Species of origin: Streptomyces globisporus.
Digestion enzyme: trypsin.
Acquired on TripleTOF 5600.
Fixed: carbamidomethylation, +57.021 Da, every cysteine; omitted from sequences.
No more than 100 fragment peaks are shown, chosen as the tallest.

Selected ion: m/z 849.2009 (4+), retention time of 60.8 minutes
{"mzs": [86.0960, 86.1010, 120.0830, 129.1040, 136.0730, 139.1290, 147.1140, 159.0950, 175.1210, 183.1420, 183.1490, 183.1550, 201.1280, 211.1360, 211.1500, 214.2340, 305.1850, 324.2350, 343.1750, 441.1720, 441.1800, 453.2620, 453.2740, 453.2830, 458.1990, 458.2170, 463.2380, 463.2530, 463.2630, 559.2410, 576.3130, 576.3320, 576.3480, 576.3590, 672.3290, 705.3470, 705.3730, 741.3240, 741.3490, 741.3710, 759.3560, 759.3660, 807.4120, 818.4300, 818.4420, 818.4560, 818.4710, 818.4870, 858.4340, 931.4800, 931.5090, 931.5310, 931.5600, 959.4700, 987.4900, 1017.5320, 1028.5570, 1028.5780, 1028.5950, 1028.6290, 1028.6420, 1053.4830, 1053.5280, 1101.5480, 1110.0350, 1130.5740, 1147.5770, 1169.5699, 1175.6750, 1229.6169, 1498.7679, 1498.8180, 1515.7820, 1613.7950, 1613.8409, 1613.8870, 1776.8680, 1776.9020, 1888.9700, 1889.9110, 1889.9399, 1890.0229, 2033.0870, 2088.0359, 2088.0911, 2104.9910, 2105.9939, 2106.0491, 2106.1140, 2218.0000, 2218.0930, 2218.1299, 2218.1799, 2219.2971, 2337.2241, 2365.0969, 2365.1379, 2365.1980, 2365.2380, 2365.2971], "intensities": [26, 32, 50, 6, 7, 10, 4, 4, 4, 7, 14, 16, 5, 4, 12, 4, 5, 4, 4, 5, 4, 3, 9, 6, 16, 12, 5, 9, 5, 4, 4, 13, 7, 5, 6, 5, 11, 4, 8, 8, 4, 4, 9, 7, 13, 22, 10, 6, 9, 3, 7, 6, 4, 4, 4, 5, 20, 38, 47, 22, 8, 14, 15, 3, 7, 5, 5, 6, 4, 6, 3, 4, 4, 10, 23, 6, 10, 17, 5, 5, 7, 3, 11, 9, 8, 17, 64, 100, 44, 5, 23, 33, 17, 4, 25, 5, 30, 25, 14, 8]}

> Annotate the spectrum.
immonium L/I: 86.0960
immonium F: 120.0830
y1-H2O: 129.1040
immonium Y: 136.0730
y1: 147.1140
y3: 305.1850
b3: 343.1750
b4-NH3: 441.1720
PILE internal: 453.2740
b4: 458.1990
y5: 463.2530
b5: 559.2410
y6: 576.3320
b6: 672.3290
y7: 705.3730
b7-H2O: 741.3490
b7: 759.3660
b15 2+: 807.4120
y8: 818.4560
b8: 858.4340
a9: 931.4800
y9: 931.5600
b9: 959.4700
b18-NH3 2+: 987.4900
y18-H2O 2+: 1017.5320
y10: 1028.5950
b19 2+: 1053.5280
b20-NH3 2+: 1101.5480
y11: 1175.6750
b12: 1229.6169
b14: 1498.8180
b15: 1613.8409
b16: 1776.9020
b17: 1889.9399
b19-H2O: 2088.0359
b19: 2106.0491

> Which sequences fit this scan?
RGEDTISVTGNVLRDYLTDLFPILELGTSAK
Confidence: 99%
Other possibilities: none close

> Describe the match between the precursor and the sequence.
Theoretical m/z 849.2030; mass error -2.4 ppm.